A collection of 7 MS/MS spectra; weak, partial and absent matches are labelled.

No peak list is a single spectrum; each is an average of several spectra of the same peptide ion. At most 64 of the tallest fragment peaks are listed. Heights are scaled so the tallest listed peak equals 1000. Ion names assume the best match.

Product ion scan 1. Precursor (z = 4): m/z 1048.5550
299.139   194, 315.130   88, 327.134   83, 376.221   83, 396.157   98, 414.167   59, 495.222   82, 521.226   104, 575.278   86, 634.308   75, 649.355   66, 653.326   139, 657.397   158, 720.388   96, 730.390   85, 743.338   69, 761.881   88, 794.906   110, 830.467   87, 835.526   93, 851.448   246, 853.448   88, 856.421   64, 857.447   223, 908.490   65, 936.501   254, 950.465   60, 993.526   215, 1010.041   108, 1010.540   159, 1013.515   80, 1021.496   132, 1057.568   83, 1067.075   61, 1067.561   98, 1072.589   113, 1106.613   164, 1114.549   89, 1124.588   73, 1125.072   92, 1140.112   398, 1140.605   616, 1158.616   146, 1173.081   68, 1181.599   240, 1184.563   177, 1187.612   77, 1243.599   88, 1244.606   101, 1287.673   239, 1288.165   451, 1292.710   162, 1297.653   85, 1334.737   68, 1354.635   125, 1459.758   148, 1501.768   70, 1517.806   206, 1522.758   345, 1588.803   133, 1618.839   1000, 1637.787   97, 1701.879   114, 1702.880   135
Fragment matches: y13^2+ at 761.881, y8 at 950.465, y9 at 1021.496, b28^3+ at 1057.568, y10 at 1184.563, y11 at 1297.653, y13 at 1522.758, y14 at 1637.787
Proposed sequence: Q[-17.0265]LLALSSPIYRLELAMVGRLFAQDPQLYADIIMSSER
Match probability: 60%
Competing matches: other 40%

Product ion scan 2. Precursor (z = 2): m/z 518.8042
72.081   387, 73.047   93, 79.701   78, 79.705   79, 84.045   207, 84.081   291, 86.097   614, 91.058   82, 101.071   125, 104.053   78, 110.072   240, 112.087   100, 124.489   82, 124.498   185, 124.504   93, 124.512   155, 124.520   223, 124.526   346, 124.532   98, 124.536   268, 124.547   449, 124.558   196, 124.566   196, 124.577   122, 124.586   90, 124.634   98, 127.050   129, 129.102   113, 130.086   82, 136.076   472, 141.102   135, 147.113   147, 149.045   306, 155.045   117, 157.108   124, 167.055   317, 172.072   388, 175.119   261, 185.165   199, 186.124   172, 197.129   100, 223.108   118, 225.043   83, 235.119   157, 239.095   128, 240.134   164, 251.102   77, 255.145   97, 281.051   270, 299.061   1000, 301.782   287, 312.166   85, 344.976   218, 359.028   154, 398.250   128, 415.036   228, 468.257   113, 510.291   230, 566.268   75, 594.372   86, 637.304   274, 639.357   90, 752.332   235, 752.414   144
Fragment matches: V immonium at 72.081, L/I immonium at 86.097, R-17 immonium at 112.087, y1-18 at 157.108, y1 at 175.119, y2-17 at 255.145, y3-17 at 312.166, b4 at 398.250, precursor-17^2+ at 510.291, b6 at 594.372, y6 at 639.357
Proposed sequence: RAGLPVNGPR
Match probability: 90%
Competing matches: n/a
Explained intensity: 18% | From protein: 3-dehydroquinate synthase (aroB, P07639) | Protein positions: 299-308

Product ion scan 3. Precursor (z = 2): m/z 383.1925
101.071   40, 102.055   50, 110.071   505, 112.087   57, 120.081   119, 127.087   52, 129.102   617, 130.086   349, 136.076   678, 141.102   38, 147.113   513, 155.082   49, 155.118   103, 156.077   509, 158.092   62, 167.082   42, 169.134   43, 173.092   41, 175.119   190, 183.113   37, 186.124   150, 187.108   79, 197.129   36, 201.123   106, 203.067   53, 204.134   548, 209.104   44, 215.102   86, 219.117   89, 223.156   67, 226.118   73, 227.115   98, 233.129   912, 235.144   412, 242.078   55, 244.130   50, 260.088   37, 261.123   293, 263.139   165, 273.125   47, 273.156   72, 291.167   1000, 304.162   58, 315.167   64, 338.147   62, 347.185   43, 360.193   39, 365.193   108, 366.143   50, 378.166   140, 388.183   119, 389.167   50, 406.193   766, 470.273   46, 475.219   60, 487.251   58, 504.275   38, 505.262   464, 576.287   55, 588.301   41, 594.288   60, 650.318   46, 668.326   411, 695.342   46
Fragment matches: y1-18 at 129.102, y1-17 at 130.086, Y immonium at 136.076, y1 at 147.113, y2-18 at 186.124, y2-17 at 187.108, int. DS at 203.067, y2 at 204.134, int. VD at 215.102, a2 at 233.129, int. YV-28 at 235.144, int. DSG-18 at 242.078, y5-18^2+ at 244.130, int. DSG at 260.088, b2 at 261.123, int. YV at 263.139, y3-18 at 273.156, y3 at 291.167, b3 at 360.193, int. YVD at 378.166, y4-18 at 388.183, y4-17 at 389.167, y4 at 406.193, b4 at 475.219, y5-18 at 487.251, y5 at 505.262, y6-18 at 650.318, y6 at 668.326
Proposed sequence: PYVDSGK
Match probability: 99%
Competing matches: n/a
Explained intensity: 72% | From protein: D-xylose-binding periplasmic protein (xylF, P37387) | Protein positions: 174-180

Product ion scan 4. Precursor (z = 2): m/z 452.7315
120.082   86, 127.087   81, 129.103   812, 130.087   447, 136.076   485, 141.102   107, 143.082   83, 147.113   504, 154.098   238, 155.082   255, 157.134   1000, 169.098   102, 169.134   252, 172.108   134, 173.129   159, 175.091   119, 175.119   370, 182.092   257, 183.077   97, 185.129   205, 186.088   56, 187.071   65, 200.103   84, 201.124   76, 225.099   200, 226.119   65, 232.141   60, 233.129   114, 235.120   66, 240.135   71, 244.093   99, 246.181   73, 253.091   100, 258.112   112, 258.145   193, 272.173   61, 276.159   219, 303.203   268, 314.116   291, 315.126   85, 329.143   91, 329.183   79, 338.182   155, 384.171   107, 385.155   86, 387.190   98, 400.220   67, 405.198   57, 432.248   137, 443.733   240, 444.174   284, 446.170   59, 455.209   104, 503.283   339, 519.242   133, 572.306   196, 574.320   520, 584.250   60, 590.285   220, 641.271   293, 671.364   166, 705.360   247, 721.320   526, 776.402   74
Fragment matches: y1-18 at 129.103, y1-17 at 130.087, y1 at 147.113, a2 at 172.108, b2-18 at 182.092, b2-17 at 183.077, b2 at 200.103, y2 at 246.181, int. AEG at 258.112, y3 at 303.203, b3-17 at 314.116, int. AAEG at 329.143, b4-18 at 384.171, b4-17 at 385.155, y4 at 432.248, b5-18 at 455.209, y5 at 503.283, y6 at 574.320, b6-18 at 584.250, b7-18 at 641.271, y7 at 705.360, y8 at 776.402
Proposed sequence: QAMAAEGVK
Match probability: 99%
Competing matches: n/a
Explained intensity: 41% | From protein: FKBP-type 22 kDa peptidyl-prolyl cis-trans isomerase (fklB, P0A9L3) | Protein positions: 78-86

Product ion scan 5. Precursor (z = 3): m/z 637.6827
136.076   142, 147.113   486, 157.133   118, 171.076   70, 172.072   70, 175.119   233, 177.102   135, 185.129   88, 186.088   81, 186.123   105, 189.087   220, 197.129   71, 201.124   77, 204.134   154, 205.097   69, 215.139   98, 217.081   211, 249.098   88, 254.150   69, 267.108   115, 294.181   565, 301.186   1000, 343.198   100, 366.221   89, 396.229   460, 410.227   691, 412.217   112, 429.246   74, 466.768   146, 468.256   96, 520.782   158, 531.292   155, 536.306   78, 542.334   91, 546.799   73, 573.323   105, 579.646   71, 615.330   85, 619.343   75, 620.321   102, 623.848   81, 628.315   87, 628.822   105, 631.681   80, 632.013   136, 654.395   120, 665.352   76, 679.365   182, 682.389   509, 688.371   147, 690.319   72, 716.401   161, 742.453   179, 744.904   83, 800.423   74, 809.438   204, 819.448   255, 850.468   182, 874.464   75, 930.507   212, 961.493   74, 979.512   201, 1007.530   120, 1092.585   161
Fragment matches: y1 at 147.113, int. GK at 186.123, int. DT-28 at 189.087, b2 at 197.129, int. TL at 215.139, int. DT at 217.081, y2 at 294.181, b7^2+ at 410.227, b8^2+ at 466.768, b4 at 468.256, b9^2+ at 531.292, y4 at 536.306, y9^2+ at 546.799, y10^2+ at 615.330, b11^2+ at 623.848, precursor-18^3+ at 631.681, precursor-17^3+ at 632.013, a6 at 654.395, y5 at 665.352, b12-18^2+ at 679.365, b6 at 682.389, b12^2+ at 688.371, b13^2+ at 744.904, b14-18^2+ at 800.423, b14^2+ at 809.438, b7 at 819.448, y7 at 850.468, b15-17^2+ at 874.464, y8-18 at 961.493, y8 at 979.512, y9 at 1092.585
Proposed sequence: PVRDTLHLEGKELEFK
Match probability: 99%
Competing matches: n/a
Explained intensity: 54% | From protein: Small ribosomal subunit protein bS1 (rpsA, P0AG67) | Protein positions: 140-155

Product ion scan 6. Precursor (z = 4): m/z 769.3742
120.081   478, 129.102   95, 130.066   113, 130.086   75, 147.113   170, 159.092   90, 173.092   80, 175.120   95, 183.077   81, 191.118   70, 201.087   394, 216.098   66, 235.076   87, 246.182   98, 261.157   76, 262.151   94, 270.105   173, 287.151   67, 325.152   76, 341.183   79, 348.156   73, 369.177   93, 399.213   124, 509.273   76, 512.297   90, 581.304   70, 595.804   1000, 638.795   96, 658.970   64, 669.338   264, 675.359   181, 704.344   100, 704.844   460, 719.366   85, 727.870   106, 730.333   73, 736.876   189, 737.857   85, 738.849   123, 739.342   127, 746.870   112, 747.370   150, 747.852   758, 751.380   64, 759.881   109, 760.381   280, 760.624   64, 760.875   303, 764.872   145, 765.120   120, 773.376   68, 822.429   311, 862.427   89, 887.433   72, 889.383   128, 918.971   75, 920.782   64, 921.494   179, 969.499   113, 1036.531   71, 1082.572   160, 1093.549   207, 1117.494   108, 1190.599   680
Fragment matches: W immonium at 159.092, y1 at 175.120, a2 at 287.151, y5 at 581.304, b13^2+ at 704.844, b6-18 at 739.342, precursor-18^4+ at 764.872, precursor-17^4+ at 765.120, y22^3+ at 773.376, y16^2+ at 862.427, y17^2+ at 918.971, y26^3+ at 920.782, y18^2+ at 969.499, y10 at 1082.572
Proposed sequence: QWTNNIGDAHTIGTRPDN[+0.9840]GMLSLGVSYR
Match probability: 90%
Competing matches: n/a
Explained intensity: 17% | From protein: Outer membrane protein A (ompA, P0A910) | Protein positions: 163-190

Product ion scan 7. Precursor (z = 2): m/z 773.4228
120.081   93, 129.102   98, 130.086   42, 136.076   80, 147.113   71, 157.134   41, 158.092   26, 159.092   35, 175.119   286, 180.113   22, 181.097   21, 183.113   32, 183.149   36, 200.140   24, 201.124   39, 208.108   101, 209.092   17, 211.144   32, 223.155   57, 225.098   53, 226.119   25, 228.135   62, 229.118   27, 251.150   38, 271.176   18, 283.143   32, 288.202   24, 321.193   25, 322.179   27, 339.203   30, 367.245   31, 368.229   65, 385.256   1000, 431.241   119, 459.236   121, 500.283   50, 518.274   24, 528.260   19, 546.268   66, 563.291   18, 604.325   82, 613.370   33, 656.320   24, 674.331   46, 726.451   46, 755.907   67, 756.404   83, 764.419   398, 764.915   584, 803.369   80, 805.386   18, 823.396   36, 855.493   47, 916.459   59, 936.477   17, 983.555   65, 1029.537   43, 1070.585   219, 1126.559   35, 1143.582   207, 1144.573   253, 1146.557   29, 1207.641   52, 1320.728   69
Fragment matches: y1-17 at 158.092, y1 at 175.119, int. PL-28 at 183.149, int. LD-28 at 201.124, b2-18 at 208.108, b2-17 at 209.092, int. PL at 211.144, int. LH-28 at 223.155, int. HS at 225.098, b2 at 226.119, int. LD at 229.118, int. LH at 251.150, y2-17 at 271.176, y2 at 288.202, b3-18 at 321.193, b3-17 at 322.179, b3 at 339.203, y3-18 at 367.245, y3-17 at 368.229, y3 at 385.256, b4-17 at 459.236, y4 at 500.283, b5-17 at 546.268, b5 at 563.291, y10^2+ at 604.325, y5 at 613.370, b6-17 at 674.331, y6 at 726.451, precursor-18^2+ at 764.419, precursor-17^2+ at 764.915, b7-17 at 803.369, y7 at 855.493, b8-17 at 916.459, y8 at 983.555, b9-17 at 1029.537, y9 at 1070.585, b10-18 at 1143.582, b10-17 at 1144.573, y10 at 1207.641, y11 at 1320.728
Proposed sequence: QPLHSQELLDPLR
Match probability: 99%
Competing matches: n/a
Explained intensity: 80% | From protein: Putrescine aminotransferase (patA, P42588) | Protein positions: 114-126

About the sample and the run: Organism(s): Escherichia coli. How were the ions fragmented? By HCD.